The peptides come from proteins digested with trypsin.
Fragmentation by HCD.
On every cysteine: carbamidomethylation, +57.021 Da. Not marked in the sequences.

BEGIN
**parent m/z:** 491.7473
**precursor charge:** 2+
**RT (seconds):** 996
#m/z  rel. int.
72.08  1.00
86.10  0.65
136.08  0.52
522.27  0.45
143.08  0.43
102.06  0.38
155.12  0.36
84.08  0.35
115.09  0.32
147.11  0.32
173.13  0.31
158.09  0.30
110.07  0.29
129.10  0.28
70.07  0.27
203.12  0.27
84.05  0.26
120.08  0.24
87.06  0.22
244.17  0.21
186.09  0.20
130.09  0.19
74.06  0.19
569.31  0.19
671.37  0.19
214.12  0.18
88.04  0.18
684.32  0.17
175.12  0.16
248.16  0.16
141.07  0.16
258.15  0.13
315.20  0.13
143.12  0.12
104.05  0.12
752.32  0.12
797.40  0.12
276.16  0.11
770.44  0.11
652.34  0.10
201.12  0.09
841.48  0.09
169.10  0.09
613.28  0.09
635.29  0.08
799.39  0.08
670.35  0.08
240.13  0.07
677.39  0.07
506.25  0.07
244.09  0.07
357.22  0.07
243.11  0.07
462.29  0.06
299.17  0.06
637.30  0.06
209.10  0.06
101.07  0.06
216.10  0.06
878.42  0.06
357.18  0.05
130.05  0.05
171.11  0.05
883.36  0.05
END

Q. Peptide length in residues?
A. Its length is 9 residues.

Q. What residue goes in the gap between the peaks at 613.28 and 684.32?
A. A gap of 71.04 fits alanine (A), residue mass 71.04.

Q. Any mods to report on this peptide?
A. No, nothing to report.

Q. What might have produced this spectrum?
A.
1. NALASYSEK (confidence 99%)

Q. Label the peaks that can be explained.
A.
immonium E-H2O: 84.05
immonium K-NH3: 84.08
immonium L/I: 86.10
a1+: 87.06
immonium E: 102.06
y1-H2O+: 129.10
y1-NH3+: 130.09
immonium Y: 136.08
y1+: 147.11
a2+: 158.09
b2+: 186.09
y2-H2O+: 258.15
y2+: 276.16
b3+: 299.17
y5+: 613.28
y6+: 684.32
y7+: 797.40
Probable co-eluting peptide: SLRPDTENTTITK (3+), giving b2+ 201.12, y2+ 248.16, b3+ 357.22, y4+ 462.29, b5+ 569.31, b6+ 670.35, y6+ 677.39, b7+ 799.39